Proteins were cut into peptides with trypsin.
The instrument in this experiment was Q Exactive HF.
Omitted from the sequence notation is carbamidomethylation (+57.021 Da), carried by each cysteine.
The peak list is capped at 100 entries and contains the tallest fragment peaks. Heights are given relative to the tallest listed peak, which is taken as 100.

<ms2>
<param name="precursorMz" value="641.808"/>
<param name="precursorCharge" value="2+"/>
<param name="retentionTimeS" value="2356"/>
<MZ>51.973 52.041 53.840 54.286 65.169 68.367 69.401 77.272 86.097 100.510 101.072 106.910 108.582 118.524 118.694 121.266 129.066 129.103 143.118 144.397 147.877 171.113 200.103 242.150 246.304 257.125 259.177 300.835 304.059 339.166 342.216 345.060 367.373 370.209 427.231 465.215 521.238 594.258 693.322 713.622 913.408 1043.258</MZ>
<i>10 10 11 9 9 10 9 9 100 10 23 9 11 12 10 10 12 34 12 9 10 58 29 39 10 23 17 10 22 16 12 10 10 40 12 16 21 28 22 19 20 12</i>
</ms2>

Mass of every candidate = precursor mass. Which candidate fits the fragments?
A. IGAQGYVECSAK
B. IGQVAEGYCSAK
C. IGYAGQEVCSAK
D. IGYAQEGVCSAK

Candidate A: IGAQGYVECSAK.

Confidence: almost certain, 99%
Identified fragments: {"86.097": "immonium L/I", "101.072": "immonium Q", "129.066": "internal-GA", "129.103": "y_1-H2O", "143.118": "a_2", "171.113": "b_2", "200.103": "internal-AQ", "242.150": "b_3", "257.125": "internal-GAQ", "342.216": "a_4", "370.209": "b_4", "427.231": "b_5", "465.215": "y_4", "521.238": "y_9²⁺", "594.258": "y_5", "693.322": "y_6", "913.408": "y_8"}